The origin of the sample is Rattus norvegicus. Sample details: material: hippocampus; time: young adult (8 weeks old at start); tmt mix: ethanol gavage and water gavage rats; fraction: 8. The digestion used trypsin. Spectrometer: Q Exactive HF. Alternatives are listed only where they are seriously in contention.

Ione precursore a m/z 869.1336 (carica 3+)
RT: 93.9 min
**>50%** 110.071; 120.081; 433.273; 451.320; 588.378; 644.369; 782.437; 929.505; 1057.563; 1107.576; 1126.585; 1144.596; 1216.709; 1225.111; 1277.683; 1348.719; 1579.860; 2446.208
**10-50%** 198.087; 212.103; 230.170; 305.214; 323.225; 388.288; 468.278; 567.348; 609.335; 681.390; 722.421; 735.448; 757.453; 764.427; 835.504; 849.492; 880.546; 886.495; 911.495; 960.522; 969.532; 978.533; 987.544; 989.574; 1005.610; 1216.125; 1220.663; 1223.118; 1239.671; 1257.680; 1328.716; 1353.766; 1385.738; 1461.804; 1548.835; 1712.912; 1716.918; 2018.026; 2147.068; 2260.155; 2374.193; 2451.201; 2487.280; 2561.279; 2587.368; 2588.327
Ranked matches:
1. (tmtpro)-YVNTFQSIAGLEENFHK(tmtpro) (99%)
Modifications: a TMTpro tag on the N-terminus and a TMTpro tag on K17
Matched intensity: 59%
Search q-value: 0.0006
Source protein: Myc box-dependent-interacting protein 1 (Bin1, O08839)
Protein's organism: Rattus norvegicus
Observed mass: 2604.379 Da
Peak labels: 451.320 y1+, 588.378 y2+, 735.448 y3+, 849.492 y4+, 978.533 y5+, 1107.576 y6+, 1220.663 y7+, 1277.683 y8+, 1348.719 y9+, 1461.804 y10+, 1548.835 y11+, 468.278 b1+, 567.348 b2+, 681.390 b3+, 782.437 b4+, 929.505 b5+, 1057.563 b6+, 1144.596 b7+, 1257.680 b8+, 1328.716 b9+, 1385.738 b10+, 2018.026 b15+, 960.522 y5-H2O+, 764.427 b4-H2O+, 911.495 b5-H2O+, 1126.585 b7-H2O+, 1239.671 b8-H2O+, 110.071 imm. H, 120.081 imm. F, 305.214 intact tag